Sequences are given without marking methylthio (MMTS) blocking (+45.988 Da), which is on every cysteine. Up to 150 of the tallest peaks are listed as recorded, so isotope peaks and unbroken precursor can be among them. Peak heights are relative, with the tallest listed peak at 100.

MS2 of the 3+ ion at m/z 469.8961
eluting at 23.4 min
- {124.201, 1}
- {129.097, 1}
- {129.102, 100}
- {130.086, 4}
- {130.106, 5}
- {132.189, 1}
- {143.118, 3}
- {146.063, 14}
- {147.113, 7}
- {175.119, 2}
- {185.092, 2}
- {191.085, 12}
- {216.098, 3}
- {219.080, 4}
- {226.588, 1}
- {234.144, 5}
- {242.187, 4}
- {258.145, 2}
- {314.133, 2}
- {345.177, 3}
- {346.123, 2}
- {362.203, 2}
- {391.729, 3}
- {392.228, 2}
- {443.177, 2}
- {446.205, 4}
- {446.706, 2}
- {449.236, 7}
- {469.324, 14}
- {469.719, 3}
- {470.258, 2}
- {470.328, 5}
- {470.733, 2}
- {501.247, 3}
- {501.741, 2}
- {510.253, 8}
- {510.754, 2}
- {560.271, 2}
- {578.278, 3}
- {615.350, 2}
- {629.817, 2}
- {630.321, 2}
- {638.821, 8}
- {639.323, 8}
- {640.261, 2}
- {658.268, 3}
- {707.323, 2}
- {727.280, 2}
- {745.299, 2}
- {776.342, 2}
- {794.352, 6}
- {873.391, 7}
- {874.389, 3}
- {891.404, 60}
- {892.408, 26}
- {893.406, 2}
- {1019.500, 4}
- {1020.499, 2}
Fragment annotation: [(147.113, "y1"), (234.144, "y2"), (362.203, "y3"), (449.236, "y4"), (578.278, "y5"), (707.323, "y6"), (794.352, "y7"), (891.404, "y8"), (446.205, "y8(2+)"), (1019.500, "y9"), (510.253, "y9(2+)"), (638.821, "y12(2+)"), (219.080, "b2"), (129.102, "y1-H2O"), (130.086, "y1-NH3"), (345.177, "y3-NH3"), (560.271, "y5-H2O"), (776.342, "y7-H2O"), (873.391, "y8-H2O"), (501.247, "y9-H2O(2+)"), (501.741, "y9-NH3(2+)"), (629.817, "y12-H2O(2+)"), (191.085, "a2"), (185.092, "int PS"), (216.098, "int SQ"), (242.187, "int LK"), (258.145, "int SGL"), (314.133, "int PSE"), (346.123, "int SEE"), (443.177, "int PSEE"), (658.268, "int PSEESQ"), (130.106, "y1-H2O+i"), (446.706, "y8(2+)+i"), (510.754, "y9(2+)+i"), (630.321, "y12-H2O(2+)+i"), (639.323, "y12(2+)+i"), (874.389, "y8-H2O+i"), (892.408, "y8+i"), (893.406, "y8+2i"), (1020.499, "y9+i")]
Best hit: MSGLKPSEESQSK
Confidence in the match: 99%
Competing matches: none
Modifications: none; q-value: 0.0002; Observed mass: 1406.666 Da; Cleavage: one end was not made by the enzyme; Stretches of unproven order: G3-L4

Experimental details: The sample material stems from Marchantia polymorpha. Peptides were produced with trypsin as the protease. Fragmentation was carried out by HCD, with Orbitrap Exploris 480 as the instrument.